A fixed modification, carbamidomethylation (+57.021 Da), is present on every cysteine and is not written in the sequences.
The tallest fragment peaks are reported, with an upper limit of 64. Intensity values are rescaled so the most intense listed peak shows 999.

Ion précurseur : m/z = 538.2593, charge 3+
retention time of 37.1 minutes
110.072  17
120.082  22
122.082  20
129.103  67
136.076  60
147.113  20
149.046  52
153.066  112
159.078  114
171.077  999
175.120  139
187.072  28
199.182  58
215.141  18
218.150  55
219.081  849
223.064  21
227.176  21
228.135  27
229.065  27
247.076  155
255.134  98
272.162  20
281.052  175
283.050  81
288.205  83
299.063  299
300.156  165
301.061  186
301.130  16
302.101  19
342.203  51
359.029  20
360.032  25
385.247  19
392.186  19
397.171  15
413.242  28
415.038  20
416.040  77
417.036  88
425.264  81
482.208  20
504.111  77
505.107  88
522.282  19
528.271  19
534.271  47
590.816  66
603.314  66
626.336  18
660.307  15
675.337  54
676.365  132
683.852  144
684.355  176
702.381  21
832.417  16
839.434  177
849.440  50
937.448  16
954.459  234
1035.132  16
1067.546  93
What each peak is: 175.120 = y(1) +R, 288.205 = y(2) +I, 425.264 = y(3) +H, 676.365 = y(5) +HN, 839.434 = y(6) +Y, 954.459 = y(7) +D, 1067.546 = y(8) +L, 534.271 = y(8)++, 590.816 = y(9)++ +L, 626.336 = y(10)++ +A, 683.852 = y(11)++ +N(deam), 247.076 = b(2) +DM, 522.282 = y(4)-NH3, 675.337 = y(11)-NH3++, 229.065 = b(2)-H2O, 219.081 = a(2), 300.156 = int. N(deam)AL, 342.203 = int. LLD, 392.186 = int. LDY, 413.242 = int. N(deam)ALL, 110.072 = imm H, 136.076 = imm Y, 684.355 = y(11)++ iso1
ID: DMN(deam)ALLDYHNHIR
Confidence: confident
Chemical formula: C69H105N21O22S; Precursor mass error: +6.0 ppm; Intensity explained: 47%; Protein: Peptidase inhibitor R3HDML (R3HDML, Q9H3Y0); Species: Homo sapiens; Residues whose order the peaks leave open: D1-M2, H9-N10

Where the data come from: Organism(s): Homo sapiens. Proteins were digested with trypsin. Fragmentation mode: HCD.